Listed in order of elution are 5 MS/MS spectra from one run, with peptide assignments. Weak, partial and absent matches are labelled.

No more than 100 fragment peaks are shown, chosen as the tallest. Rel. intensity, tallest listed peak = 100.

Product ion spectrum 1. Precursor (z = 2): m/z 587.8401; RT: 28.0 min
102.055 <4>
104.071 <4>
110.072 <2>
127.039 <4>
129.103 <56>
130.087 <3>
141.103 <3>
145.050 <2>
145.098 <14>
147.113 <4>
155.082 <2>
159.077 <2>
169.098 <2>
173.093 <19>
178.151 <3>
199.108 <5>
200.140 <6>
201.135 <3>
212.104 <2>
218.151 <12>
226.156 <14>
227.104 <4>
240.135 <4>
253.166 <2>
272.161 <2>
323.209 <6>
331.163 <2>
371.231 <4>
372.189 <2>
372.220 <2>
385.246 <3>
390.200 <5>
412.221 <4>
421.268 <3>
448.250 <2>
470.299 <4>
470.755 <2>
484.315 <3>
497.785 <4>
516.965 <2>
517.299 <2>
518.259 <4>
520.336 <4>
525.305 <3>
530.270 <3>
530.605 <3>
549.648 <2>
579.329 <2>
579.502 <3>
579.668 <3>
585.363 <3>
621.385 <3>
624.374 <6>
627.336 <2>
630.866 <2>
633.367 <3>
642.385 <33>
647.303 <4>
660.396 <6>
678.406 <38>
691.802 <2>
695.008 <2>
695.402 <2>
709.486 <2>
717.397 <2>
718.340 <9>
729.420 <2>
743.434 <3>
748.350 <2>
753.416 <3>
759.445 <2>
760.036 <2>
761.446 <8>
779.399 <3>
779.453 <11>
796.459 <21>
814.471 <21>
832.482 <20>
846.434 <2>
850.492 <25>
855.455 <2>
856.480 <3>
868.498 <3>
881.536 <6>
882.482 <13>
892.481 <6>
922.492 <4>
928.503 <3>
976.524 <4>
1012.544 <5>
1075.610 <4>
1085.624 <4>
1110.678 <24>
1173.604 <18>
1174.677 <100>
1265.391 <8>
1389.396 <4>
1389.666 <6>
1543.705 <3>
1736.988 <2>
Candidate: no confident match

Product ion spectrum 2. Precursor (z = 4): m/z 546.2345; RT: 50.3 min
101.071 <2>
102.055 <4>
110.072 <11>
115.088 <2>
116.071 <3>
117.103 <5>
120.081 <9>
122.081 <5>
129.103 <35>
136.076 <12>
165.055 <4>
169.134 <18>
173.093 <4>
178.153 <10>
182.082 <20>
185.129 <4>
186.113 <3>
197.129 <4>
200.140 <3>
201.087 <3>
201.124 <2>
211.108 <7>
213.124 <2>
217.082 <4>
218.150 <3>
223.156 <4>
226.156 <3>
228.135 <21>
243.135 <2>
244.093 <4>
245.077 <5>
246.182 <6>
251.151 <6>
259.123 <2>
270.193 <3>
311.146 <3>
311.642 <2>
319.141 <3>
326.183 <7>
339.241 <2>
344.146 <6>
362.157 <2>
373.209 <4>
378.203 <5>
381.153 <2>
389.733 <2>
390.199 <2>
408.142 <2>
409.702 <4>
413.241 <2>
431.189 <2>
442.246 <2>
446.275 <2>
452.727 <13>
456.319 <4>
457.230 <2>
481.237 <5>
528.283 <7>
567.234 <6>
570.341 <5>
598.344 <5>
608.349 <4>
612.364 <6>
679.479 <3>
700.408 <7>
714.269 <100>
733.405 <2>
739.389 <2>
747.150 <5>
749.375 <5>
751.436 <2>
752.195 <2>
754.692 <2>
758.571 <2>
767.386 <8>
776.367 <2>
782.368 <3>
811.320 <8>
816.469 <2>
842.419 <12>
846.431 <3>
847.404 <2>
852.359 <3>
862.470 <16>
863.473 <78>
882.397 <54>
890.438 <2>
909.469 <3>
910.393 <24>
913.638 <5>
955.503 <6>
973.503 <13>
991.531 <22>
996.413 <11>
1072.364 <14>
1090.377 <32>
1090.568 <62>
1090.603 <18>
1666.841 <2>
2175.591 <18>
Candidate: not identified

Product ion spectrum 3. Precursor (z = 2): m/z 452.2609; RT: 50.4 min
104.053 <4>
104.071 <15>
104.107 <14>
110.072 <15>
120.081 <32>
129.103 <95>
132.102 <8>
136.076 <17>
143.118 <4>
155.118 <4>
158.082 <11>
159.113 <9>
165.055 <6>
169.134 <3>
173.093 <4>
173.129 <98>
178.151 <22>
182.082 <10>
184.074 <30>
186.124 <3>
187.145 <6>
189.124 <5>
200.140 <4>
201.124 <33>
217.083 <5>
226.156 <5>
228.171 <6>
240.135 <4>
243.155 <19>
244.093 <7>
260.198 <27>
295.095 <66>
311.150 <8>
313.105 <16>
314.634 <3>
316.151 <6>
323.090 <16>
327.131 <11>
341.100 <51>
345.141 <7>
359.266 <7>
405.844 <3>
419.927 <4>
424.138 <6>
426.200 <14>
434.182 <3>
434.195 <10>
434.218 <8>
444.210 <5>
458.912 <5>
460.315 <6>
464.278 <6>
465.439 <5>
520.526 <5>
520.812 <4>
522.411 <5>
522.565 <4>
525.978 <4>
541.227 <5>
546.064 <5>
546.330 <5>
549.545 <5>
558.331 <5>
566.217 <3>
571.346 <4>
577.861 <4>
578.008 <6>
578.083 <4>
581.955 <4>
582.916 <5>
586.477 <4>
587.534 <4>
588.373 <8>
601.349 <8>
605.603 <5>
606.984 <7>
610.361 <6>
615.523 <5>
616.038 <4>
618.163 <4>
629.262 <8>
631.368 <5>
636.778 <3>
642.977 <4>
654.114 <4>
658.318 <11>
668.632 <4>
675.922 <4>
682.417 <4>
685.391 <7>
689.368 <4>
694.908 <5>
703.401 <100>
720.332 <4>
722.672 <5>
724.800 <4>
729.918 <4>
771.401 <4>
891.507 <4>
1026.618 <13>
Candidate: SLDQTVKL
Reliability: 95%
Theoretical neutral mass: 902.5073 Da | From protein: WD repeat-containing protein 18 (WDR18, Q9BV38)
Peaks accounted for: 132.10 [y1] | 173.13 [a2] | 201.12 [b2] | 260.20 [y2] | 316.15 [b3] | 327.13 [internal-DQT-18] | 345.14 [internal-DQT] | 359.27 [y3] | 426.20 [b4-18] | 444.21 [b4] | 460.32 [y4] | 571.35 [y5-17] | 588.37 [y5] | 685.39 [y6-18] | 703.40 [y6]

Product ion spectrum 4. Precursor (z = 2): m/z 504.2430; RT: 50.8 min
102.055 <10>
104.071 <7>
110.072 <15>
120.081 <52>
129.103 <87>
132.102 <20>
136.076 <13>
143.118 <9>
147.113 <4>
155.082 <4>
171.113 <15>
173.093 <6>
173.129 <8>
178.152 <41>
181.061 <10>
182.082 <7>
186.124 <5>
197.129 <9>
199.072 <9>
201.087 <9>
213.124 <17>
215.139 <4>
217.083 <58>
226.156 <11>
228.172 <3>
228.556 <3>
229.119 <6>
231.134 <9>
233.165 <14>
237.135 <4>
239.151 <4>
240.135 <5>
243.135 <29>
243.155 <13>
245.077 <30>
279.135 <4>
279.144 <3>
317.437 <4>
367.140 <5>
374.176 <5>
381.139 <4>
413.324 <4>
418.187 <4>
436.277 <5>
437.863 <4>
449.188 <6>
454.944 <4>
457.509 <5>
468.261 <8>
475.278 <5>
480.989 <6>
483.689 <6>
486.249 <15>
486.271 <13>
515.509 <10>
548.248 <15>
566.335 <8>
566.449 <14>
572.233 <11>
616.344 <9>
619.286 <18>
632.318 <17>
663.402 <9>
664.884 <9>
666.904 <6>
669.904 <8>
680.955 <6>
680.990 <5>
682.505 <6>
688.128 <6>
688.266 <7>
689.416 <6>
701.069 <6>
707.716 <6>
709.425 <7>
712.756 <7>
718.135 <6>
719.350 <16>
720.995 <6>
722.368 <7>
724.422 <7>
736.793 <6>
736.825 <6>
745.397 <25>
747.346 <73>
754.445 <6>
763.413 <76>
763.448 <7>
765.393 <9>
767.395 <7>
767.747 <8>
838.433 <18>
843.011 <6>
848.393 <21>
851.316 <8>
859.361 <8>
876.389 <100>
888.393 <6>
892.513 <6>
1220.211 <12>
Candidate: DEFRAQEI
Reliability: 95%
Theoretical neutral mass: 1006.4720 Da | From protein: Polyhomeotic-like protein 3 (PHC3, Q8NDX5)
Peaks accounted for: 102.06 [Imm-E] | 120.08 [Imm-F] | 132.10 [y1] | 217.08 [a2] | 243.14 [y2-18] | 245.08 [b2] | 374.18 [b6^2] | 548.25 [b4] | 616.34 [y5] | 619.29 [b5] | 719.35 [a6] | 745.40 [y6-18] | 747.35 [b6] | 763.41 [y6] | 848.39 [a7] | 859.36 [b7-17] | 876.39 [b7]

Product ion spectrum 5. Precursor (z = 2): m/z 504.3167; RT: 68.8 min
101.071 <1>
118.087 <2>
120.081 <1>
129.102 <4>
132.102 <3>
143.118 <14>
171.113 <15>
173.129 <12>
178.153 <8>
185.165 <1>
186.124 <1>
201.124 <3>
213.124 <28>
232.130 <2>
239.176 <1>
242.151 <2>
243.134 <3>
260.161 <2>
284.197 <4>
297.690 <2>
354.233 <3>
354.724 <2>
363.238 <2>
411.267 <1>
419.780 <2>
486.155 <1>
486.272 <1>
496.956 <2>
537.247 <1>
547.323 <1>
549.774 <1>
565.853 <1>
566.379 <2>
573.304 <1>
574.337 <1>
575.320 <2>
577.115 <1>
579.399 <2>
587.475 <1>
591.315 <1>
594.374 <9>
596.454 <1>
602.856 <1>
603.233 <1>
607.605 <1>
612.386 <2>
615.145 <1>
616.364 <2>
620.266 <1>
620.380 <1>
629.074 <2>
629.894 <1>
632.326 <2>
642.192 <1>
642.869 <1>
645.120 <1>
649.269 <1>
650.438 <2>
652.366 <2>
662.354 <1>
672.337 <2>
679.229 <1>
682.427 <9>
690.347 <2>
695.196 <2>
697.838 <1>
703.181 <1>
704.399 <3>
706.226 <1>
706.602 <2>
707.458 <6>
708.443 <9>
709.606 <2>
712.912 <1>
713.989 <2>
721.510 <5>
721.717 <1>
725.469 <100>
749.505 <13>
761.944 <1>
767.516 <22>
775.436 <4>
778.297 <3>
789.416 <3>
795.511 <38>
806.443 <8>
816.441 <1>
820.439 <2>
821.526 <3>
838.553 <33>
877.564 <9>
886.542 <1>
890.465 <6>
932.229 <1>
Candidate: unidentified

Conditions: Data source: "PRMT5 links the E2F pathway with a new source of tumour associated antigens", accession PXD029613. Sample: Homo sapiens. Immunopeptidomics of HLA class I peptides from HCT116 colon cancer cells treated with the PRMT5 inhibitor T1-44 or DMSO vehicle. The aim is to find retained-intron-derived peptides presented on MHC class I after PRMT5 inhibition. Experimental condition: strain: HCT116; material: colon cancer cells. Proteolytic digestion was not part of the sample preparation. The instrument was Orbitrap Fusion Lumos.